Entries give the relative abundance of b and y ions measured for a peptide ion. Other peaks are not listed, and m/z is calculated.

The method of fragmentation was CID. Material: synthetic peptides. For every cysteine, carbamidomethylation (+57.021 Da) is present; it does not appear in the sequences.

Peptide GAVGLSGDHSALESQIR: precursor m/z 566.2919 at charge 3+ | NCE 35
228.134 (37) "b3"
285.156 (25) "b4"
288.203 (37) "y2"
373.214 (49) "y6(2+)"
398.240 (111) "b5"
416.262 (37) "y3"
441.209 (12) "b10(2+)"
452.248 (25) "y8(2+)"
476.728 (111) "b11(2+)"
485.272 (74) "b6"
503.294 (160) "y4"
520.778 (12) "y9(2+)"
533.270 (173) "b12(2+)"
542.293 (37) "b7"
578.291 (25) "y10(2+)"
597.791 (160) "b13(2+)"
606.802 (284) "y11(2+)"
632.336 (123) "y5"
641.307 (136) "b14(2+)"
650.318 (604) "y12(2+)"
657.320 (12) "b8"
705.336 (62) "b15(2+)"
706.860 (210) "y13(2+)"
735.371 (999) "y14(2+)"
745.420 (86) "y6"
761.878 (37) "b16(2+)"
784.905 (185) "y15(2+)"
952.448 (49) "b11"
1065.532 (12) "b12"

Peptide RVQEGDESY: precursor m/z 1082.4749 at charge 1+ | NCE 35
384.235 (20) "b3"
513.183 (150) "y4"
570.204 (40) "y5"
685.326 (999) "b6"
814.369 (260) "b7"
901.401 (50) "b8"

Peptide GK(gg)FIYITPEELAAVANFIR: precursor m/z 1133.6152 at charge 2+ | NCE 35
435.271 (20) "y3"
447.235 (70) "b3"
487.793 (10) "y9(2+)"
549.314 (50) "y4"
560.319 (150) "b4"
616.835 (20) "y11(2+)"
620.352 (300) "y5"
719.420 (100) "y6"
723.382 (210) "b5"
790.457 (130) "y7"
836.466 (569) "b6"
853.959 (40) "y15(2+)"
861.494 (160) "y8"
910.501 (20) "y16(2+)"
937.514 (639) "b7"
974.578 (70) "y9"
984.035 (30) "y17(2+)"
1103.621 (60) "y10"
1105.104 (20) "y18(2+)"
1163.609 (20) "b9"
1232.663 (40) "y11"
1292.652 (50) "b10"
1329.716 (999) "y12"
1405.736 (30) "b11"
1430.764 (859) "y13"
1476.773 (60) "b12"
1543.848 (320) "y14"
1547.810 (80) "b13"
1646.879 (220) "b14"
1706.911 (390) "y15"
1717.916 (50) "b15"
1819.995 (80) "y16"
1831.959 (20) "b16"
1967.064 (50) "y17"
1979.027 (30) "b17"

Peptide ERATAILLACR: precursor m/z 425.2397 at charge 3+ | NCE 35
175.119 (20) "y1"
203.597 (10) "y3(2+)"
229.622 (10) "b4(2+)"
260.139 (240) "y4(2+)"
316.681 (360) "y5(2+)"
321.682 (140) "b6(2+)"
335.150 (170) "y2"
357.188 (10) "b3"
373.223 (40) "y6(2+)"
378.224 (659) "b7(2+)"
406.187 (999) "y3"
408.742 (30) "y7(2+)"
434.766 (789) "b8(2+)"
470.285 (270) "b9(2+)"
519.271 (629) "y4"
529.273 (80) "b5"
550.300 (40) "b10(2+)"
572.835 (10) "y10(2+)"
632.355 (130) "y5"
642.357 (340) "b6"
755.441 (370) "b7"

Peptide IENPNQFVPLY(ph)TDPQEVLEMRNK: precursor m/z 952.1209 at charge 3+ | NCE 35
339.174 (36) "y5(2+)"
357.177 (125) "b3"
395.716 (18) "y6(2+)"
417.257 (36) "y3"
445.250 (36) "y7(2+)"
454.230 (107) "b4"
509.771 (36) "y8(2+)"
548.297 (125) "y4"
568.273 (36) "b5"
573.800 (18) "y9(2+)"
622.327 (589) "y10(2+)"
677.340 (143) "y5"
679.840 (54) "y11(2+)"
696.331 (107) "b6"
730.364 (161) "y12(2+)"
790.424 (125) "y6"
843.400 (196) "b7"
851.879 (89) "y13(2+)"
889.492 (125) "y7"
908.421 (428) "y14(2+)"
942.468 (250) "b8"
956.947 (446) "y15(2+)"
1006.482 (607) "y16(2+)"
1018.535 (54) "y8"
1039.521 (36) "b9"
1080.016 (589) "y17(2+)"
1144.045 (18) "y18(2+)"
1152.605 (18) "b10"
1201.067 (143) "y19(2+)"
1243.646 (392) "y10"
1249.593 (999) "y20(2+)"
1297.604 (36) "b21(2+)"
1306.614 (250) "y21(2+)"
1354.625 (36) "b22(2+)"
1358.673 (36) "y11"
1371.136 (36) "y22(2+)"
1611.709 (54) "b13"
1912.887 (18) "y15"

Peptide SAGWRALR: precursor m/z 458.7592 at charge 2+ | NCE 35
159.076 (190) "b2"
175.119 (430) "y1"
216.098 (100) "b3"
258.174 (10) "y4(2+)"
288.203 (80) "y2"
315.161 (20) "b6(2+)"
351.214 (70) "y5(2+)"
359.240 (350) "y3"
371.703 (260) "b7(2+)"
379.725 (200) "y6(2+)"
402.177 (50) "b4"
415.243 (110) "y7(2+)"
515.341 (40) "y4"
558.278 (150) "b5"
629.315 (120) "b6"
742.399 (999) "b7"
758.442 (30) "y6"